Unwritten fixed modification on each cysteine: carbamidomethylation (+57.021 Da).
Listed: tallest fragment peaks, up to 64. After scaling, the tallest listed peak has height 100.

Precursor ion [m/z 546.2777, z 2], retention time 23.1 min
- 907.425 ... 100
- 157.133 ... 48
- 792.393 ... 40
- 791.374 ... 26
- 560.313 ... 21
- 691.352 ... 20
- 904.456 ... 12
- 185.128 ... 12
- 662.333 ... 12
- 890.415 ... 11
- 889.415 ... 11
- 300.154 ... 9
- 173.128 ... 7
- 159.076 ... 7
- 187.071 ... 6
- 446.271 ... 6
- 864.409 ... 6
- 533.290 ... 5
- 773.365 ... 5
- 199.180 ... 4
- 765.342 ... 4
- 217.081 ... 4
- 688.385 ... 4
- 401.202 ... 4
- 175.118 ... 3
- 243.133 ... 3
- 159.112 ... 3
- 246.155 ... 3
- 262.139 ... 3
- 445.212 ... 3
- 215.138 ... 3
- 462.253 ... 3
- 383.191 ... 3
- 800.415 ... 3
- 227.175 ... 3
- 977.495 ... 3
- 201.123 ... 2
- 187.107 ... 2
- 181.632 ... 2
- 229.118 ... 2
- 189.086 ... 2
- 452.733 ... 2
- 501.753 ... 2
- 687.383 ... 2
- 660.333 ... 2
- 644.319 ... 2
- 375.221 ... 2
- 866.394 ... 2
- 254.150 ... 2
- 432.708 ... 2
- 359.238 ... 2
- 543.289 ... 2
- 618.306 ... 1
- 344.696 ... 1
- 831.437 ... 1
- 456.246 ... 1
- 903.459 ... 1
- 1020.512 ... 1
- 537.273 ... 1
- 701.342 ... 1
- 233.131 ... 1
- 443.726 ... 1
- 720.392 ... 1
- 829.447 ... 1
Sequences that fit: {"AIDTMNSIAR": 0.99}
Matched intensity: 69%; Backbone bonds with an ion: 9 of 9; Source protein: V-type proton ATPase subunit B (VMA2, P16140); Protein positions: 157-166; Taxon: Saccharomyces cerevisiae; Measured neutral mass: 1090.541 Da; Peptide ends: one end was not made by the enzyme; Residues whose order the peaks leave open: none
Annotated peaks: 175.118 is y(1), 246.155 is y(2), 359.238 is y(3), 446.271 is y(4), 560.313 is y(5), 691.352 is y(6), 792.393 is y(7), 907.425 is y(8), 1020.512 is y(9), 185.128 is b(2), 300.154 is b(3), 401.202 is b(4), 543.289 is y(5)-NH3, 889.415 is y(8)-H2O, 445.212 is y(8)-H2O++, 501.753 is y(9)-H2O++, 383.191 is b(4)-H2O, 157.133 is a(2), 537.273 is precursor-H2O++, 173.128 is internal SI-CO, 189.086 is internal DT-CO, 201.123 is internal SI, 217.081 is internal DT, 229.118 is internal ID, 890.415 is y(8)-H2O 13C

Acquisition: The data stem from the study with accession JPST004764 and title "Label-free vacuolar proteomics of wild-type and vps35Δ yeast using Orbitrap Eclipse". organism=Saccharomyces cerevisiae. Conditions of this sample: strain: BY4741; material: isolated vacuoles; genotype: vps35 deletion; time: stationary phase. Protein cleavage by trypsin. Precursors were fragmented using HCD; instrument: Orbitrap Eclipse.